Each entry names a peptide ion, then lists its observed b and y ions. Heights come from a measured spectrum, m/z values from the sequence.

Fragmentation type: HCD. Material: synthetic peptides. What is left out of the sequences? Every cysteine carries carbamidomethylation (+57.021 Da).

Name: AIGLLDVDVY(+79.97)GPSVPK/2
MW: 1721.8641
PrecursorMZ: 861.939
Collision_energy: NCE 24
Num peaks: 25
147.113 3 y1
185.128 6 b2
242.150 28 b3
244.166 74 y2
355.234 45 b4
468.318 31 b5
527.319 6 y5
583.345 16 b6
584.340 35 y6
682.413 30 b7
684.826 5 y12^2+
741.368 9 y13^2+
769.879 23 y14^2+
797.440 13 b8
827.370 41 y7
896.509 10 b9
926.438 16 y8
1041.465 100 y9
1139.538 9 b10
1140.534 36 y10
1196.560 4 b11
1255.561 86 y11
1368.645 49 y12
1479.713 17 b14
1538.750 5 y14

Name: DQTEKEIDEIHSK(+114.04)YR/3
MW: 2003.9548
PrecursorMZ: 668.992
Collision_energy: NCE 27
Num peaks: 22
175.119 11 y1
244.093 50 b2
338.182 10 y2
345.140 8 b3
402.709 72 y5^2+
459.251 38 y6^2+
474.183 10 b4
523.773 30 y7^2+
580.320 21 y3
637.828 16 y9^2+
667.352 100 y4
669.812 55 b11^2+
702.349 31 y10^2+
766.397 47 y11^2+
804.411 55 y5
830.918 43 y12^2+
844.405 9 b7
881.442 88 y13^2+
959.432 20 b8
1088.474 34 b9
1161.565 9 y8
1201.558 13 b10

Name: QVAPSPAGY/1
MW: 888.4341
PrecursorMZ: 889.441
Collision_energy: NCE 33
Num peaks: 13
182.081 2 y1
228.134 10 b2
239.103 3 y2
299.171 11 b3
310.140 5 y3
396.224 3 b4
407.193 100 y4
483.256 3 b5
494.225 10 y5
591.277 46 y6
651.346 1 b7
662.314 18 y7
708.367 2 b8

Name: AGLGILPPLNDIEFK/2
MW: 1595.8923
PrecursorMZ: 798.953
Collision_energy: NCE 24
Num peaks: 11
242.150 1 b3
299.171 8 b4
412.255 25 b5
525.340 26 b6
536.787 10 y9^2+
593.329 2 y10^2+
975.515 4 y8
1072.567 100 y9
1185.651 21 y10
1298.735 1 y11
1355.757 1 y12

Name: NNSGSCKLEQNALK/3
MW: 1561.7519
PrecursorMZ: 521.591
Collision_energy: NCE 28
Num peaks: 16
147.113 15 y1
229.093 22 b2
260.197 3 y2
316.125 4 b3
408.235 2 y7^2+
445.277 4 y4
472.282 4 y8^2+
552.298 13 y9^2+
573.336 11 y5
595.814 14 y10^2+
624.324 60 y11^2+
667.840 100 y12^2+
702.378 14 y6
724.862 18 y13^2+
815.462 9 y7
943.557 2 y8

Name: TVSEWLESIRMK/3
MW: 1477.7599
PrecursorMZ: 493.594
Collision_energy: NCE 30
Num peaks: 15
147.113 6 y1
201.123 30 b2
278.153 4 y2
317.689 1 y5^2+
434.254 9 y3
438.752 4 y7^2+
531.792 35 y8^2+
547.338 7 y4
596.313 6 y9^2+
634.370 35 y5
639.829 100 y10^2+
689.363 8 y11^2+
763.413 61 y6
876.497 37 y7
1062.576 16 y8

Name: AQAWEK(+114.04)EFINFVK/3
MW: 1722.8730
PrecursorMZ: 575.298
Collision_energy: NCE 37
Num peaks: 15
147.113 55 y1
197.128 8 y3^2+
200.103 100 b2
246.181 35 y2
271.140 41 b3
393.250 27 y3
457.219 5 b4
507.293 60 y4
569.816 10 y8^2+
586.262 5 b5
620.377 44 y5
767.445 53 y6
896.488 60 y7
1138.625 19 y8
1267.668 17 y9

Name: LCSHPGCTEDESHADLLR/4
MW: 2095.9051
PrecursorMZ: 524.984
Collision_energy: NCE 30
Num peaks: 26
175.119 10 y1
274.122 8 b2
362.709 12 y6^2+
401.287 11 y3
406.225 15 y7^2+
470.746 7 y8^2+
498.213 11 b4
516.314 12 y4
528.259 12 y9^2+
533.907 38 y14^3+
579.221 3 b10^2+
579.593 14 y15^3+
587.351 29 y5
592.781 6 y10^2+
608.604 22 y16^3+
643.305 11 y11^2+
661.948 100 y17^3+
723.320 9 y12^2+
751.831 18 y13^2+
800.357 73 y14^2+
811.442 7 y7
868.886 2 y15^2+
940.485 3 y8
1055.512 4 y9
1184.554 3 y10
1285.602 2 y11

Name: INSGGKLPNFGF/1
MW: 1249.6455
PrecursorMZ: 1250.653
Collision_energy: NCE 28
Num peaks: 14
429.209 4 b5
557.304 31 b6
581.272 21 y5
670.388 100 b7
694.356 11 y6
767.441 2 b8
822.451 2 y7
879.472 2 y8
881.484 6 b9
936.494 3 y9
1023.526 7 y10
1028.552 14 b10
1085.574 4 b11
1137.569 3 y11